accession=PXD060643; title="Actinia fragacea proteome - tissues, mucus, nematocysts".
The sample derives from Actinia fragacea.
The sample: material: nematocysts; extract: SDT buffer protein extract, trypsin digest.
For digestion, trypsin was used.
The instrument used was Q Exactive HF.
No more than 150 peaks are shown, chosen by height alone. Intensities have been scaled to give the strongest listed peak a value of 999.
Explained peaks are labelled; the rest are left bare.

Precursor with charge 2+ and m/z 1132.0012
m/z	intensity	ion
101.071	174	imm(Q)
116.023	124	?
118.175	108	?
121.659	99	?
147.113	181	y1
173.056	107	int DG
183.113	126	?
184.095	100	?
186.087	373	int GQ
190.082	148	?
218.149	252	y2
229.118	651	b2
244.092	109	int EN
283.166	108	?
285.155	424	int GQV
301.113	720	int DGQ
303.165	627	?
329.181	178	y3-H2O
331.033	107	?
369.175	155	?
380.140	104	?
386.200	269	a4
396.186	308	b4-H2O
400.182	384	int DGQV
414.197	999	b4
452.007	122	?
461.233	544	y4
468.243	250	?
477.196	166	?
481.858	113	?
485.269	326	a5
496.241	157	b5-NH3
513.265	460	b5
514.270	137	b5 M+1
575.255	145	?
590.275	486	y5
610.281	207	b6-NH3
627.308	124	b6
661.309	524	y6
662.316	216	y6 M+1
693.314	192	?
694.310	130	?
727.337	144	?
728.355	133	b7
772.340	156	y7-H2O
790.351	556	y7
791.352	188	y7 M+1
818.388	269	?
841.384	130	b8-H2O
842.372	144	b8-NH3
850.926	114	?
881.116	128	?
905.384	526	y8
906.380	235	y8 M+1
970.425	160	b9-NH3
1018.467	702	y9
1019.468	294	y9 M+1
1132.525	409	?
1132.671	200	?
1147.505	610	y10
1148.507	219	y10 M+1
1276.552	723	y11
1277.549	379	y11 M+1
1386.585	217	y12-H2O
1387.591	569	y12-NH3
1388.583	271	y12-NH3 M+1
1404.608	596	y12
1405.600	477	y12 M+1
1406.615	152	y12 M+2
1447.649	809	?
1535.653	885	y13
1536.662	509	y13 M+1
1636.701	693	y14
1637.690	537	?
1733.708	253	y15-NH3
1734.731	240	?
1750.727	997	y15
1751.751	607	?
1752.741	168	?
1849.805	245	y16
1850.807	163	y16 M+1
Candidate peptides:
1. LDGQVNTMQEELDEAENEAK (99%)
Modified residues: none
Elemental formula: C91H147N25O40S
Matched intensity: 75%
Bonds covered: 16 of 19
Observed mass: 2261.988 Da
Order not shown by the fragments: L1-D2, G3-Q4, N17-E18